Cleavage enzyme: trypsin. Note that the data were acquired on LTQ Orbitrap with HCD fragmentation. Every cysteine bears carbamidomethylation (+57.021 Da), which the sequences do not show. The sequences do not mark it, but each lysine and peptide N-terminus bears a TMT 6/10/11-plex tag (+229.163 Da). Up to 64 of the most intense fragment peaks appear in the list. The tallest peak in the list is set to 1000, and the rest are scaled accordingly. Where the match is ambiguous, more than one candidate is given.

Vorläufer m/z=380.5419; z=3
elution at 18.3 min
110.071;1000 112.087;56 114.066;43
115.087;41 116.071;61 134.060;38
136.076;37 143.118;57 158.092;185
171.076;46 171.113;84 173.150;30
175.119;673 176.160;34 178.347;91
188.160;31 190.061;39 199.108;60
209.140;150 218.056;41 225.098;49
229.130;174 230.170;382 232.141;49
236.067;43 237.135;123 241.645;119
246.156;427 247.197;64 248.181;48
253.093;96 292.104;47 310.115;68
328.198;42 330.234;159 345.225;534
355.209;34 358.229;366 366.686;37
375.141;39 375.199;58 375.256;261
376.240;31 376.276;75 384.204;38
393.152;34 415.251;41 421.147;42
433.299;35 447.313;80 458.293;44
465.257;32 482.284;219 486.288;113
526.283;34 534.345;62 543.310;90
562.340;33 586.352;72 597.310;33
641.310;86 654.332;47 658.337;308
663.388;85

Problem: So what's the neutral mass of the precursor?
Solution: 1138.604 Da = 3 × (m/z − 1.00728).

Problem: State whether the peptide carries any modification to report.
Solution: No, nothing to report.

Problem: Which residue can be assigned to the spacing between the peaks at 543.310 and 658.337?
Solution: gap=115.027; residue=aspartate (D); residue mass=115.027

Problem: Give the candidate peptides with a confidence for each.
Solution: QQGDHVAR 0.99

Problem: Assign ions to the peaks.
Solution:
ion	m/z
y1	175.119
y2	246.156
y3	345.225
y4	482.284
y4^2	241.645
y5	597.310
y6	654.332
b1	358.229
b2	486.288
b3	543.310
b4	658.337
y1-17	158.092
y2-17	229.130
y3-17	328.198
y4-17	465.257
b3-17	526.283
b4-17	641.310
a1	330.234
a2	458.293
VA-28 internal	143.118
VA internal	171.113
HV-28 internal	209.140
DH-28 internal	225.098
HV internal	237.135
DH internal	253.093
GDH internal	310.115
H immonium	110.071
R-17 immonium	112.087
intact tag	230.170

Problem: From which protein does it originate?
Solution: Calcium-binding and coiled-coil domain-containing protein 1 (CALCOCO1, Q9P1Z2, Homo sapiens), residues 222 to 229; the same sequence is also encoded elsewhere (other genes: 1).

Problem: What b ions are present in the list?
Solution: b1, b2, b3 and b4.

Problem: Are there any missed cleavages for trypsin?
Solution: Zero missed sites.